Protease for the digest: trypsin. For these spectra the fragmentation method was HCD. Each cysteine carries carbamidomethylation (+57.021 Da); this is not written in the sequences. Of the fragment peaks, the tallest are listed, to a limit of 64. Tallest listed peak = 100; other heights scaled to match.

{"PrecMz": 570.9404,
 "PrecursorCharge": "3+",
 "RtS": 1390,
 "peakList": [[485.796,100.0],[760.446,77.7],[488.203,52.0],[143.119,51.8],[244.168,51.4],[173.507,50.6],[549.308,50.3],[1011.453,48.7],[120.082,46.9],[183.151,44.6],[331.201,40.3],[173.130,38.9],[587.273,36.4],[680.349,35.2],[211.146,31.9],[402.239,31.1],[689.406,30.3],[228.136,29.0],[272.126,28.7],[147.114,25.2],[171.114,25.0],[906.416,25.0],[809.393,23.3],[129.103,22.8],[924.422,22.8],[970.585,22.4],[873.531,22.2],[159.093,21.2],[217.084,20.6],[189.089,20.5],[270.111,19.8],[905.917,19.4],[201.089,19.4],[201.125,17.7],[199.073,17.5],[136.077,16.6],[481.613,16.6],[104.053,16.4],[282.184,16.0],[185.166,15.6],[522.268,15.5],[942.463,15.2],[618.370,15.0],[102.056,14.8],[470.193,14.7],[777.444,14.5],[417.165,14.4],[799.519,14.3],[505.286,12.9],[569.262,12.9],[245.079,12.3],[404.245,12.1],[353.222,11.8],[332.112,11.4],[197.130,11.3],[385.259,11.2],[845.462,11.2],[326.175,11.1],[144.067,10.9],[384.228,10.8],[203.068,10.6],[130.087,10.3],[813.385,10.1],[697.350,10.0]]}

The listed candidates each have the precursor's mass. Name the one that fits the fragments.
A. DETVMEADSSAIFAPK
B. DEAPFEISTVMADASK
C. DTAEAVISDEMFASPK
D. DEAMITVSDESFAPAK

C = DTAEAVISDEMFASPK. Count of matched b and y ions: 3 for A, 2 for B, 13 for C and 2 for D.

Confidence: 0.99
Annotated peaks: b5+ = 488.20, int(AV-CO) = 143.12, y2+ = 244.17, y5+ = 549.31, y9+ = 1011.45, immonium F = 120.08, y3+ = 331.20, int(IS-CO) = 173.13, b6+ = 587.27, y6+ = 680.35, y4+ = 402.24, int(AEA) = 272.13, y1+ = 147.11, int(AV) = 171.11, y8-H2O+ = 906.42, y7+ = 809.39, y1-H2O+ = 129.10, y8+ = 924.42, b2+ = 217.08, a2+ = 189.09, b3-H2O+ = 270.11, int(AE) = 201.09, int(IS) = 201.13, b2-H2O+ = 199.07, immonium M = 104.05, immonium E = 102.06, b5-H2O+ = 470.19, b4+ = 417.17, b6-H2O+ = 569.26, int(DE) = 245.08, int(SDE) = 332.11, y4-H2O+ = 384.23, int(SD) = 203.07, y1-NH3+ = 130.09